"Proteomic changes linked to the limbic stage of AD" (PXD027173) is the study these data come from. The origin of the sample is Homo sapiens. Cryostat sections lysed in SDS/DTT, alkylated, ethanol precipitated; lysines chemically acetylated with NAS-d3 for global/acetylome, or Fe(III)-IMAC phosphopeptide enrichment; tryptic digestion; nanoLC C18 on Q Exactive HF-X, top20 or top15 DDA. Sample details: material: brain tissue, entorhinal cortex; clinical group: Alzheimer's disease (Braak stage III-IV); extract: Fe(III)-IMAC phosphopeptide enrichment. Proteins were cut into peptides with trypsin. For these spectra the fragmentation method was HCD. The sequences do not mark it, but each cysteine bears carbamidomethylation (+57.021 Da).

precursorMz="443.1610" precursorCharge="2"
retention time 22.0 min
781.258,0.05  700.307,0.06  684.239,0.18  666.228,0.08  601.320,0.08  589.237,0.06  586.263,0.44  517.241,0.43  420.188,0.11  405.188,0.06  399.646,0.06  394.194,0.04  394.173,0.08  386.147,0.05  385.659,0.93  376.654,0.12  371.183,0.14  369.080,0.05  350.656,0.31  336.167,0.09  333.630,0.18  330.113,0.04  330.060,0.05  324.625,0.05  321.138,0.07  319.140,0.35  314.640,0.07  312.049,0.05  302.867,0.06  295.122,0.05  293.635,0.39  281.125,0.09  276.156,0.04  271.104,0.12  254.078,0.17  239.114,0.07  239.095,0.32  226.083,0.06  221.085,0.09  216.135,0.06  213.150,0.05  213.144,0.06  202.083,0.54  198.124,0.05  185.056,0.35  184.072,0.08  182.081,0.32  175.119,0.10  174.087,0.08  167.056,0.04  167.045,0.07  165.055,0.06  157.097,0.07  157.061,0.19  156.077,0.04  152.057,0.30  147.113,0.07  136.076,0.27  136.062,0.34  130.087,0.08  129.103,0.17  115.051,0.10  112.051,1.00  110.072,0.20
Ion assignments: H immonium (110.07), Y immonium (136.08), a2 (174.09), y1 (182.08), b2-H2O (184.07), b2-NH3 (185.06), b2 (202.08), internal TH (239.11), b3-H3PO4 (271.10), y5-H3PO4++ (293.64), y2 (319.14), internal PTH (336.17), y6-H3PO4++ (350.66), b3 (369.08), p-H3PO4++ (394.17), y6++ (399.65), y3 (420.19), y4 (517.24), y5-H3PO4 (586.26), y5-H2O (666.23), y5 (684.24), y6-H3PO4 (700.31), y6-NH3 (781.26)
Interpretation: SNS[+79.9663]PTHY
Conf.: 99%
Molecular formula: C34H49N10O16P
Calculated monoisotopic mass: 884.3066 Da
Error: +1.0 ppm
Cleavages seen: 6 of 6
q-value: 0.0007
Protein match: Connector enhancer of kinase suppressor of ras 2 (CNKSR2, Q8WXI2)
Location: 503-509
Taxon: Homo sapiens
Neutral mass: 884.307 Da